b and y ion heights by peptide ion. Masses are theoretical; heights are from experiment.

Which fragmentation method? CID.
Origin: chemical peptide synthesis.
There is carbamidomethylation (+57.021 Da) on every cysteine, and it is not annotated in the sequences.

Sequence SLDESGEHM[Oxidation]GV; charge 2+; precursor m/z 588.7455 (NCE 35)
1) mz 175.108 intensity 1 id y2
2) mz 201.123 intensity 21 id b2
3) mz 316.150 intensity 21 id b3
4) mz 322.143 intensity 7 id y3
5) mz 323.137 intensity 1 id y6++
6) mz 366.653 intensity 1 id y7++
7) mz 428.178 intensity 1 id b8++
8) mz 431.174 intensity 1 id y8++
9) mz 445.193 intensity 18 id b4
10) mz 459.202 intensity 29 id y4
11) mz 488.687 intensity 43 id y9++
12) mz 501.695 intensity 4 id b9++
13) mz 530.206 intensity 20 id b10++
14) mz 532.225 intensity 16 id b5
15) mz 545.229 intensity 7 id y10++
16) mz 645.266 intensity 50 id y6
17) mz 718.289 intensity 10 id b7
18) mz 732.298 intensity 67 id y7
19) mz 855.348 intensity 8 id b8
20) mz 861.341 intensity 29 id y8
21) mz 976.368 intensity 100 id y9
22) mz 1002.383 intensity 5 id b9
23) mz 1059.405 intensity 3 id b10
24) mz 1089.452 intensity 1 id y10

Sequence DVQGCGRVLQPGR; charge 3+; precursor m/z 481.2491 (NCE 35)
1) mz 165.100 intensity 1 id y3++
2) mz 175.119 intensity 2 id y1
3) mz 215.103 intensity 22 id b2
4) mz 229.130 intensity 1 id y4++
5) mz 232.140 intensity 2 id y2
6) mz 285.672 intensity 2 id y5++
7) mz 329.193 intensity 16 id y3
8) mz 335.206 intensity 1 id y6++
9) mz 343.161 intensity 15 id b3
10) mz 387.172 intensity 3 id b7++
11) mz 400.183 intensity 3 id b4
12) mz 413.256 intensity 3 id y7++
13) mz 436.706 intensity 9 id b8++
14) mz 441.767 intensity 15 id y8++
15) mz 457.252 intensity 22 id y4
16) mz 493.248 intensity 10 id b9++
17) mz 521.782 intensity 8 id y9++
18) mz 550.293 intensity 73 id y10++
19) mz 557.277 intensity 14 id b10++
20) mz 560.213 intensity 3 id b5
21) mz 570.336 intensity 6 id y5
22) mz 605.803 intensity 9 id b11++
23) mz 614.322 intensity 100 id y11++
24) mz 617.235 intensity 1 id b6
25) mz 634.314 intensity 1 id b12++
26) mz 663.857 intensity 1 id y12++
27) mz 669.404 intensity 9 id y6
28) mz 773.336 intensity 1 id b7
29) mz 825.505 intensity 1 id y7
30) mz 872.404 intensity 3 id b8
31) mz 985.488 intensity 1 id b9
32) mz 1113.547 intensity 1 id b10

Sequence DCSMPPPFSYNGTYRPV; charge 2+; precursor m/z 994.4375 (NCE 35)
1) mz 363.097 intensity 1 id b3
2) mz 371.240 intensity 1 id y3
3) mz 485.243 intensity 1 id y8++
4) mz 494.137 intensity 1 id b4
5) mz 534.303 intensity 1 id y4
6) mz 591.190 intensity 1 id b5
7) mz 602.293 intensity 1 id y10++
8) mz 635.351 intensity 1 id y5
9) mz 650.820 intensity 2 id y11++
10) mz 688.243 intensity 1 id b6
11) mz 692.373 intensity 2 id y6
12) mz 747.872 intensity 100 id y13++
13) mz 785.296 intensity 1 id b7
14) mz 806.416 intensity 2 id y7
15) mz 813.393 intensity 4 id y14++
16) mz 856.909 intensity 1 id y15++
17) mz 887.372 intensity 5 id b15++
18) mz 932.364 intensity 2 id b8
19) mz 935.898 intensity 1 id b16++
20) mz 936.924 intensity 1 id y16++
21) mz 969.479 intensity 2 id y8
22) mz 1019.396 intensity 1 id b9
23) mz 1056.511 intensity 3 id y9
24) mz 1182.459 intensity 1 id b10
25) mz 1203.579 intensity 1 id y10
26) mz 1296.502 intensity 1 id b11
27) mz 1300.632 intensity 1 id y11
28) mz 1353.524 intensity 1 id b12
29) mz 1397.685 intensity 4 id y12
30) mz 1454.572 intensity 1 id b13
31) mz 1494.738 intensity 21 id y13
32) mz 1617.635 intensity 2 id b14
33) mz 1625.778 intensity 1 id y14
34) mz 1712.810 intensity 1 id y15
35) mz 1773.736 intensity 2 id b15

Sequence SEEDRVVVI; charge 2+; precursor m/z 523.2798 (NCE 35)
1) mz 217.082 intensity 3 id b2
2) mz 231.170 intensity 32 id y2
3) mz 293.208 intensity 1 id y5++
4) mz 309.130 intensity 1 id b5++
5) mz 330.239 intensity 2 id y3
6) mz 346.124 intensity 1 id b3
7) mz 358.664 intensity 1 id b6++
8) mz 408.198 intensity 16 id b7++
9) mz 415.243 intensity 1 id y7++
10) mz 429.307 intensity 1 id y4
11) mz 457.733 intensity 100 id b8++
12) mz 461.151 intensity 2 id b4
13) mz 585.408 intensity 1 id y5
14) mz 617.253 intensity 2 id b5
15) mz 700.435 intensity 2 id y6
16) mz 716.321 intensity 7 id b6
17) mz 815.389 intensity 74 id b7
18) mz 829.478 intensity 7 id y7
19) mz 914.458 intensity 38 id b8

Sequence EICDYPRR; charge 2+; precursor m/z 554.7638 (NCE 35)
1) mz 175.119 intensity 7 id y1
2) mz 243.134 intensity 2 id b2
3) mz 296.172 intensity 87 id y4++
4) mz 331.220 intensity 2 id y2
5) mz 353.685 intensity 1 id y5++
6) mz 403.165 intensity 2 id b3
7) mz 428.273 intensity 6 id y3
8) mz 433.701 intensity 6 id y6++
9) mz 467.708 intensity 1 id b7++
10) mz 490.243 intensity 27 id y7++
11) mz 518.192 intensity 30 id b4
12) mz 591.336 intensity 100 id y4
13) mz 681.255 intensity 1 id b5
14) mz 706.363 intensity 2 id y5
15) mz 866.394 intensity 2 id y6
16) mz 934.409 intensity 8 id b7
17) mz 979.478 intensity 1 id y7

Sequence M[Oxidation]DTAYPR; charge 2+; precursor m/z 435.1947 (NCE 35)
1) mz 175.119 intensity 14 id y1
2) mz 263.070 intensity 85 id b2
3) mz 272.172 intensity 100 id y2
4) mz 304.164 intensity 2 id y5++
5) mz 364.117 intensity 25 id b3
6) mz 435.154 intensity 1 id b4
7) mz 435.235 intensity 1 id y3
8) mz 506.272 intensity 65 id y4
9) mz 598.218 intensity 33 id b5
10) mz 607.320 intensity 67 id y5
11) mz 695.271 intensity 1 id b6
12) mz 722.347 intensity 12 id y6

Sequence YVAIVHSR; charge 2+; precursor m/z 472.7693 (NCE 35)
1) mz 175.119 intensity 2 id y1
2) mz 249.643 intensity 6 id y4++
3) mz 262.151 intensity 9 id y2
4) mz 263.139 intensity 29 id b2
5) mz 306.185 intensity 3 id y5++
6) mz 334.176 intensity 26 id b3
7) mz 341.703 intensity 75 id y6++
8) mz 342.197 intensity 75 id b6++
9) mz 385.713 intensity 1 id b7++
10) mz 391.238 intensity 10 id y7++
11) mz 399.210 intensity 31 id y3
12) mz 447.260 intensity 13 id b4
13) mz 498.278 intensity 59 id y4
14) mz 546.329 intensity 7 id b5
15) mz 611.362 intensity 26 id y5
16) mz 682.399 intensity 100 id y6
17) mz 683.388 intensity 42 id b6
18) mz 770.420 intensity 2 id b7
19) mz 781.468 intensity 2 id y7

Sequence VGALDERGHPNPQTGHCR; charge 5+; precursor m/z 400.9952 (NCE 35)
1) mz 157.097 intensity 5 id b2
2) mz 158.074 intensity 1 id y3+++
3) mz 168.078 intensity 1 id y2++
4) mz 175.119 intensity 1 id y1
5) mz 228.134 intensity 2 id b3
6) mz 236.608 intensity 1 id y3++
7) mz 265.119 intensity 1 id y4++
8) mz 285.801 intensity 1 id y7+++
9) mz 312.495 intensity 1 id b9+++
10) mz 315.642 intensity 2 id y5++
11) mz 323.815 intensity 9 id y8+++
12) mz 335.150 intensity 1 id y2
13) mz 341.218 intensity 2 id b4
14) mz 356.166 intensity 100 id y9+++
15) mz 379.672 intensity 3 id y6++
16) mz 382.860 intensity 19 id b11+++
17) mz 415.211 intensity 1 id b12+++
18) mz 428.198 intensity 30 id y7++
19) mz 456.245 intensity 39 id b5
20) mz 457.897 intensity 7 id b13+++
21) mz 468.238 intensity 42 id b9++
22) mz 472.209 intensity 25 id y3
23) mz 485.220 intensity 3 id y8++
24) mz 491.580 intensity 2 id b14+++
25) mz 510.587 intensity 1 id b15+++
26) mz 516.765 intensity 5 id b10++
27) mz 529.230 intensity 2 id y4
28) mz 533.746 intensity 5 id y9++
29) mz 554.250 intensity 7 id y14+++
30) mz 556.273 intensity 1 id b16+++
31) mz 573.786 intensity 1 id b11++
32) mz 585.288 intensity 1 id b6
33) mz 591.945 intensity 8 id y15+++
34) mz 602.275 intensity 1 id y10++
35) mz 615.624 intensity 1 id y16+++
36) mz 630.278 intensity 1 id y5
37) mz 686.342 intensity 1 id b13++
38) mz 708.837 intensity 1 id y12++
39) mz 741.389 intensity 1 id b7
40) mz 758.336 intensity 1 id y6
41) mz 798.410 intensity 1 id b8
42) mz 855.389 intensity 1 id y7
43) mz 969.432 intensity 1 id y8

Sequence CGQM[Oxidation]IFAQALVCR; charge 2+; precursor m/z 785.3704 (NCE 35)
1) mz 335.150 intensity 38 id y2
2) mz 346.118 intensity 10 id b3
3) mz 409.221 intensity 6 id y7++
4) mz 434.218 intensity 54 id y3
5) mz 493.153 intensity 22 id b4
6) mz 539.297 intensity 10 id y9++
7) mz 547.302 intensity 38 id y4
8) mz 606.237 intensity 26 id b5
9) mz 618.339 intensity 38 id y5
10) mz 676.844 intensity 14 id y11++
11) mz 705.355 intensity 8 id y12++
12) mz 746.398 intensity 46 id y6
13) mz 753.306 intensity 100 id b6
14) mz 817.435 intensity 58 id y7
15) mz 824.343 intensity 17 id b7
16) mz 952.402 intensity 15 id b8
17) mz 964.503 intensity 83 id y8
18) mz 1023.439 intensity 21 id b9
19) mz 1077.587 intensity 26 id y9
20) mz 1136.523 intensity 44 id b10
21) mz 1224.623 intensity 13 id y10
22) mz 1235.591 intensity 35 id b11
23) mz 1352.681 intensity 1 id y11
24) mz 1395.622 intensity 11 id b12
25) mz 1409.703 intensity 1 id y12

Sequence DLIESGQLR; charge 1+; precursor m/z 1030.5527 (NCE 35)
1) mz 288.203 intensity 1 id y2
2) mz 342.202 intensity 1 id b3
3) mz 416.262 intensity 1 id y3
4) mz 471.245 intensity 2 id b4
5) mz 473.283 intensity 1 id y4
6) mz 558.277 intensity 1 id b5
7) mz 560.315 intensity 32 id y5
8) mz 615.298 intensity 2 id b6
9) mz 689.358 intensity 2 id y6
10) mz 743.357 intensity 3 id b7
11) mz 802.442 intensity 2 id y7
12) mz 856.441 intensity 2 id b8
13) mz 915.526 intensity 100 id y8

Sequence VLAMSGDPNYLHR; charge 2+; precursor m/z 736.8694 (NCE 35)
1) mz 213.160 intensity 2 id b2
2) mz 284.197 intensity 7 id b3
3) mz 312.178 intensity 5 id y2
4) mz 400.214 intensity 5 id y6++
5) mz 415.237 intensity 2 id b4
6) mz 425.262 intensity 7 id y3
7) mz 457.728 intensity 2 id y7++
8) mz 486.238 intensity 1 id y8++
9) mz 502.269 intensity 2 id b5
10) mz 529.754 intensity 4 id y9++
11) mz 559.291 intensity 1 id b6
12) mz 588.325 intensity 4 id y4
13) mz 595.275 intensity 14 id y10++
14) mz 630.793 intensity 35 id y11++
15) mz 674.318 intensity 31 id b7
16) mz 687.335 intensity 5 id y12++
17) mz 702.368 intensity 2 id y5
18) mz 771.371 intensity 1 id b8
19) mz 799.421 intensity 100 id y6
20) mz 885.413 intensity 1 id b9
21) mz 914.448 intensity 9 id y7
22) mz 971.469 intensity 23 id y8
23) mz 1048.477 intensity 4 id b10
24) mz 1058.501 intensity 32 id y9
25) mz 1161.561 intensity 4 id b11
26) mz 1189.542 intensity 8 id y10
27) mz 1260.579 intensity 8 id y11
28) mz 1298.620 intensity 7 id b12
29) mz 1373.663 intensity 1 id y12

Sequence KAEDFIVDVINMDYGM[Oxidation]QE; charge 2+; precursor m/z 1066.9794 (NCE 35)
1) mz 329.182 intensity 1 id b3
2) mz 423.154 intensity 3 id y3
3) mz 444.209 intensity 3 id b4
4) mz 480.176 intensity 7 id y4
5) mz 509.266 intensity 5 id b9++
6) mz 591.277 intensity 9 id b5
7) mz 643.239 intensity 18 id y5
8) mz 688.350 intensity 5 id b12++
9) mz 704.361 intensity 23 id b6
10) mz 758.266 intensity 32 id y6
11) mz 803.430 intensity 50 id b7
12) mz 827.395 intensity 3 id b14++
13) mz 889.307 intensity 20 id y7
14) mz 918.457 intensity 40 id b8
15) mz 929.424 intensity 14 id b16++
16) mz 993.453 intensity 82 id b17++
17) mz 1003.350 intensity 100 id y8
18) mz 1017.525 intensity 73 id b9
19) mz 1116.434 intensity 43 id y9
20) mz 1130.609 intensity 88 id b10
21) mz 1215.502 intensity 10 id y10
22) mz 1244.652 intensity 19 id b11
23) mz 1330.529 intensity 32 id y11
24) mz 1375.693 intensity 36 id b12
25) mz 1429.597 intensity 25 id y12
26) mz 1490.720 intensity 14 id b13
27) mz 1542.682 intensity 7 id y13
28) mz 1653.783 intensity 12 id b14
29) mz 1689.750 intensity 2 id y14
30) mz 1710.804 intensity 4 id b15
31) mz 1804.777 intensity 1 id y15
32) mz 1857.840 intensity 6 id b16
33) mz 1985.898 intensity 1 id b17